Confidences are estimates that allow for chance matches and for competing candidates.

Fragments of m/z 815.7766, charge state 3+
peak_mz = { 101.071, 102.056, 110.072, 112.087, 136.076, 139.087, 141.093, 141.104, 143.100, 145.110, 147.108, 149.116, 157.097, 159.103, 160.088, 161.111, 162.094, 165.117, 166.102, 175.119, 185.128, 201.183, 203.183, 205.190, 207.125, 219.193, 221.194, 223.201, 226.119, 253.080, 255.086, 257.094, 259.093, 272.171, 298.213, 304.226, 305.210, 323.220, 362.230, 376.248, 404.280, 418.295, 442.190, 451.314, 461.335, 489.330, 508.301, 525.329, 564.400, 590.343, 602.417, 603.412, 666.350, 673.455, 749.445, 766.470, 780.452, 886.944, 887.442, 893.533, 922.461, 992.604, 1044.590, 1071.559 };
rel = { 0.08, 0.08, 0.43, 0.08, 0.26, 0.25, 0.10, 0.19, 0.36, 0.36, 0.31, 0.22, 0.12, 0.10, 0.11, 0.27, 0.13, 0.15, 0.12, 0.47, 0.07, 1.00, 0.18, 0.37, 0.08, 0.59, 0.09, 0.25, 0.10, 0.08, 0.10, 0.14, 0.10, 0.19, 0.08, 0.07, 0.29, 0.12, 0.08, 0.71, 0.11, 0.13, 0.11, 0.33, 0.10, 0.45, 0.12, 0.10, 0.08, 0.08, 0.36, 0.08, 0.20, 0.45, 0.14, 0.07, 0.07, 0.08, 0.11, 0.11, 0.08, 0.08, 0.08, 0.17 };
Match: [iTRAQ8plex]-ALLAPGATDGTEMFGALPRPR
Conf.: firm, 99%
Other candidates: none
Chemical formula: C101[13C]7H177N30[15N]O31S
Share of listed intensity explained: 35%
Bonds covered: 10 of 20
Source protein: AKT1 substrate 1 (proline-rich) (A0A3Q1HVH9)
Location: 322-342
Residues whose order the peaks leave open: P5-D9, G10-E12, M13-F14, G15-L17, P18-R19
Fragment annotation:
175.119  y1
272.171  y2
525.329  y4
766.470  y7
1044.590  y9
666.350  y12++
886.944  y17++
922.461  y18++
376.248  b1
489.330  b2
602.417  b3
673.455  b4
508.301  y4-NH3
749.445  y7-NH3
461.335  a2
226.119  int APG
298.213  int LLA
442.190  int PGATD
102.056  immonium E
112.087  immonium R-NH3
305.210  tag ion
887.442  y17++ M+1

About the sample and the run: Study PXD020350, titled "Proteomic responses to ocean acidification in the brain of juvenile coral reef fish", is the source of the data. Sample source (organism): Acanthochromis polyacanthus. Recorded for this sample: material: whole brain; time: juvenile, 5 weeks old; extract: protein, tryptic peptides, SCX fractionated; mixed channels: control and elevated CO2 (short-term, long-term, inter-generational) for sensitive and tolerant parental phenotypes. Cleaved with trypsin. Data were collected on Q Exactive HF.